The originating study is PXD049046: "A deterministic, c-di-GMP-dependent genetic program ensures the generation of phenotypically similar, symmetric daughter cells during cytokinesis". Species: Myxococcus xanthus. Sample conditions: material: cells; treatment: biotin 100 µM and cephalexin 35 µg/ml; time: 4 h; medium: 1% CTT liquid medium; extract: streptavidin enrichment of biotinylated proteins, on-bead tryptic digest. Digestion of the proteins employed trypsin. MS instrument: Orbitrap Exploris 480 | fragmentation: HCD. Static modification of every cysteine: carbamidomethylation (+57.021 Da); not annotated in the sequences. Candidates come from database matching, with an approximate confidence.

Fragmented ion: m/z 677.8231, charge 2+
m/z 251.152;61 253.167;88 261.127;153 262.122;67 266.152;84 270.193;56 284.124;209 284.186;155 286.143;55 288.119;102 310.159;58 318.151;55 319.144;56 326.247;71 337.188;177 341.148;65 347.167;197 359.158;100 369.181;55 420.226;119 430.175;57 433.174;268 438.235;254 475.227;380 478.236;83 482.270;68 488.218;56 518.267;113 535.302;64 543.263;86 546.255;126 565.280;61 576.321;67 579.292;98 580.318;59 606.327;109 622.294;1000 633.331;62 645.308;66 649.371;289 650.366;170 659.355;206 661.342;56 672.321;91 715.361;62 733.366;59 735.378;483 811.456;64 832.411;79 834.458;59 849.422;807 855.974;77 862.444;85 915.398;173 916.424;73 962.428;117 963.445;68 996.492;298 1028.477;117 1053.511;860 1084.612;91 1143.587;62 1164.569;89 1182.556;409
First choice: ATEGFNLFQDGR (prob. 99%)
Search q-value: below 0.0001
Annotation:
* 622.294 = y5
* 1053.511 = y9
* 849.422 = y7
* 735.378 = y6
* 1182.556 = y10
* 475.227 = y4
* 996.492 = y8
* 284.124 = b3-H2O
* 347.167 = y3
* 288.119 = int(TEG)
* 359.158 = b4
* 341.148 = b4-H2O
* 488.218 = b5-H2O